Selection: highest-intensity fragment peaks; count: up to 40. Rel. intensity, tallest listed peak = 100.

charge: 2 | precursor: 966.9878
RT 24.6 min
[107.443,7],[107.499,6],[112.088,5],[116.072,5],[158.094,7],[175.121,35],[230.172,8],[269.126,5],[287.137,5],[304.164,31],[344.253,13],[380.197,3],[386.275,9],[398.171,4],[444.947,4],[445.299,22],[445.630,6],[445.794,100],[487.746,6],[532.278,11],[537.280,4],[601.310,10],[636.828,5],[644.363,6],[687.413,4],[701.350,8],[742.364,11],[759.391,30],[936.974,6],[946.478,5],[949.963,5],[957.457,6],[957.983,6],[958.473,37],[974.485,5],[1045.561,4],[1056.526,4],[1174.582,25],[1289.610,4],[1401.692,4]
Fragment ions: 175.121 y1 +R; 304.164 y2 +E; 532.278 y4 +VE; 1174.582 y10; 1289.610 y11 +D; 386.275 b1 +[TMT6plex]-R; 644.363 b3 +EE; 759.391 b4 +D; 974.485 b6 +SQ; 537.280 b7++ +V; 601.310 b8++ +Q; 636.828 b9++ +A; 1401.692 b10 +E; 701.350 b10++; 158.094 y1-NH3; 287.137 y2-NH3; 742.364 b4-NH3; 957.457 b6-NH3; 1056.526 b7-NH3; 957.983 precursor-H2O++; 958.473 precursor-NH3++; 112.088 immonium R-NH3; 230.172 cleaved tag
Proposed sequence: [TMT6plex]-REEDSQVQAEVEER
Confidence in the match: near certain
Modified residues: a TMT 6/10/11-plex tag on the N-terminus
Molecular formula: C75[13C]4H130N23[15N]O32
Theoretical neutral mass: 1931.9388 Da
Precursor mass error: +11.5 ppm
Matched intensity: 57%
Bond coverage: 10 of 13

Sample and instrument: Proteins were proteolysed with trypsin. Method used for fragmentation: HCD.